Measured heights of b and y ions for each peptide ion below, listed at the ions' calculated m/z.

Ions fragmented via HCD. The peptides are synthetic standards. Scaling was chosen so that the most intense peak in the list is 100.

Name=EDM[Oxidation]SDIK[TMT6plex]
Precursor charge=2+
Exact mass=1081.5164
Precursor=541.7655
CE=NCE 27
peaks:
245.077, 3 b2
376.276, 100 y1
392.112, 9 b3
419.731, 11 y5^2
477.244, 3 y6^2
479.144, 1 b4
489.360, 44 y2
594.171, 5 b5
604.387, 23 y3
691.419, 34 y4
707.255, 3 b6
838.454, 1 y5

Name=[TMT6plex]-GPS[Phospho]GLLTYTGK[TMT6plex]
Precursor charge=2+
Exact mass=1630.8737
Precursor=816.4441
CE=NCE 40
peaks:
287.192, 100 b1
376.276, 73 y1
384.244, 9 b2
433.297, 69 y2
534.345, 71 y3
697.408, 58 y4
798.456, 56 y5
911.540, 28 y6
1024.624, 7 y7
1081.646, 17 y8

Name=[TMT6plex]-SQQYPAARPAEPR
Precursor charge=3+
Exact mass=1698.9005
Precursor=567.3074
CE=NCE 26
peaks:
175.119, 2 y1
272.172, 71 y2
566.309, 4 b8^2
569.304, 3 y5
573.319, 4 b3
650.354, 1 b10^2
714.875, 100 b11^2
736.383, 3 b4
763.402, 1 b12^2

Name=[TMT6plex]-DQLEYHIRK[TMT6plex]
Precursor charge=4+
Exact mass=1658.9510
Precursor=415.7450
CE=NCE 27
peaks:
261.511, 2 y4^3
266.692, 1 y2^2
315.866, 10 y5^3
323.234, 7 y3^2
345.197, 12 b1
358.880, 1 y6^3
376.276, 2 y1
391.764, 25 y4^2
396.575, 3 y7^3
473.256, 32 b2
473.295, 75 y5^2
537.817, 100 y6^2
586.340, 18 b3
594.359, 12 y7^2
715.382, 6 b4

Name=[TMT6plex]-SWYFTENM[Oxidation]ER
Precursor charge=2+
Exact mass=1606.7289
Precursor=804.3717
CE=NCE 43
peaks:
175.119, 92 y1
304.162, 30 y2
317.202, 100 b1
503.282, 62 b2
565.240, 2 y4
666.345, 65 b3
813.413, 30 b4
914.461, 14 b5
1043.504, 11 b6
1157.547, 3 b7

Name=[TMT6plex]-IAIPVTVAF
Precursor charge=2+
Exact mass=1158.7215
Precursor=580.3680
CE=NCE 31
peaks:
166.086, 21 y1
237.123, 17 y2
343.254, 5 b1
414.291, 10 b2
527.375, 100 b3
723.497, 42 b5
824.544, 63 b6
923.613, 8 b7

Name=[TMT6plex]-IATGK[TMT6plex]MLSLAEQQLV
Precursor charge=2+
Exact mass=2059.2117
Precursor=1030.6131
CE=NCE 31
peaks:
231.170, 1 y2
343.254, 11 b1
359.229, 3 y3
414.291, 5 b2
487.287, 1 y4
515.339, 3 b3
587.375, 7 b7^2
630.891, 10 b8^2
687.433, 15 b9^2
722.952, 18 b10^2
787.473, 35 b11^2
851.502, 45 b12^2
915.532, 100 b13^2
929.618, 3 b5
972.074, 51 b14^2
1060.659, 2 b6
1173.743, 5 b7
1260.775, 4 b8
1373.859, 4 b9
1444.896, 4 b10
1545.887, 2 y12
1573.939, 5 b11
1701.997, 2 b12
1717.972, 1 y14

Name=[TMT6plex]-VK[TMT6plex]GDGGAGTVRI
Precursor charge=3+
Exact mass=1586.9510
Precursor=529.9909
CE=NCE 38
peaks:
329.239, 4 b1
343.752, 3 b2^2
372.263, 3 b3^2
429.776, 100 b4^2
486.798, 3 b6^2
522.316, 4 b7^2
550.827, 8 b8^2
601.351, 12 b9^2
630.367, 5 y11^2
650.885, 4 b10^2
730.421, 35 y8
845.448, 1 y9
902.469, 1 y10

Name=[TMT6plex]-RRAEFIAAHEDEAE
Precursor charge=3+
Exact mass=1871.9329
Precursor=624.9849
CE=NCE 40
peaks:
148.060, 14 y1
219.098, 8 y2
271.690, 2 b2^2
307.208, 1 b3^2
371.730, 7 b4^2
445.264, 5 b5^2
501.806, 8 b6^2
537.325, 38 b7^2
572.843, 100 b8^2
641.372, 22 b9^2
705.894, 4 b10^2
763.407, 13 b11^2
1144.679, 2 b8

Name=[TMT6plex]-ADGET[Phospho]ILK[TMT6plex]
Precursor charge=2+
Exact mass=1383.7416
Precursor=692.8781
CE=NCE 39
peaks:
301.207, 27 b1
376.276, 100 y1
416.234, 97 b2
473.256, 13 b3
489.360, 52 y2
602.298, 30 b4
602.444, 38 y3
912.500, 9 y5

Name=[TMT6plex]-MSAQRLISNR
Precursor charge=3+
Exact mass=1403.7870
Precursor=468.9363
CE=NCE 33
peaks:
175.119, 96 y1
289.162, 7 y2
361.211, 18 b1
376.194, 84 y3
402.223, 62 b5^2
448.243, 33 b2
458.765, 20 b6^2
489.278, 100 y4
515.307, 34 b7^2
519.280, 89 b3
522.799, 32 y9^2
558.823, 40 b8^2
602.362, 95 y5
615.845, 93 b9^2
647.338, 28 b4

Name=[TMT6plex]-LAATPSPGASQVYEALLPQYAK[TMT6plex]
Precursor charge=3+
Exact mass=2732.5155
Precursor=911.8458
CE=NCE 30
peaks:
343.254, 16 b1
376.276, 14 y1
414.291, 2 b2
418.247, 11 y5^2
447.313, 9 y2
485.328, 4 b3
586.376, 18 b4
610.376, 9 y3
738.435, 3 y4
770.461, 29 b6
835.488, 100 y5
948.572, 17 y6
995.572, 8 b9
1061.656, 5 y7
1082.604, 5 b10
1132.693, 3 y8
1160.623, 3 y20^2
1210.663, 9 b11
1261.735, 7 y9
1309.731, 10 b12
1424.799, 3 y10
1899.042, 3 b17

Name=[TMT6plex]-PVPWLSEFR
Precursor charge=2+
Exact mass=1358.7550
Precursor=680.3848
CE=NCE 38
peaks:
175.119, 36 y1
322.187, 88 y2
327.223, 7 b1
426.291, 100 b2
451.230, 2 y3
467.743, 1 y7^2
523.344, 2 b3
538.262, 5 y4
651.346, 5 y5
709.423, 22 b4
822.508, 10 b5
837.425, 3 y6
909.540, 7 b6
934.478, 51 y7
1033.547, 5 y8
1038.582, 14 b7
1185.651, 7 b8